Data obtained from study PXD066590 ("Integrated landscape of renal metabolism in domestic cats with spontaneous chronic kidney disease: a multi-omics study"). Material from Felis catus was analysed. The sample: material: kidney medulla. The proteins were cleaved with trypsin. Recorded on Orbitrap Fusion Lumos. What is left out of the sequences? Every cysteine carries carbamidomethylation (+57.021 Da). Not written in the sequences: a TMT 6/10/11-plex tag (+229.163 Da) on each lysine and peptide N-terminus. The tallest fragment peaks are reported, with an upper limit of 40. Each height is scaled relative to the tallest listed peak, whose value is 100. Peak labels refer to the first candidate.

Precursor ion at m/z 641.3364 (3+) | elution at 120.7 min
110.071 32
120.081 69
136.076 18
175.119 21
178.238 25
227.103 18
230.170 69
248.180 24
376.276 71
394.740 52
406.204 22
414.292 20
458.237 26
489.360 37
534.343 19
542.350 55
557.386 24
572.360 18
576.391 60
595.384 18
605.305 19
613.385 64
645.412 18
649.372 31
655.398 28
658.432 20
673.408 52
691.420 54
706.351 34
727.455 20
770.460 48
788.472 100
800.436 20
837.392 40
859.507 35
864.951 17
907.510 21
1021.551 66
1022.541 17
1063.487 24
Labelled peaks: y1 +R (175.12); y4 +PGE (458.24); y5 +F (605.31); y6 +T (706.35); y7 +M (837.39); y9 +PE (1063.49); b3 +LTI (557.39); b4 +T (658.43); b6 +SN (859.51); b5-H2O (727.46); F immonium (120.08); intact tag (230.17)
Suggested sequence: LTITSNPEMTFPGER
How sure: confident, 99%
Chemical formula: C81[13C]4H137N20[15N]O27S; Monoisotopic mass: 1920.9818 Da; Bonds covered: 8 of 14; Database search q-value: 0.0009; Species: Felis catus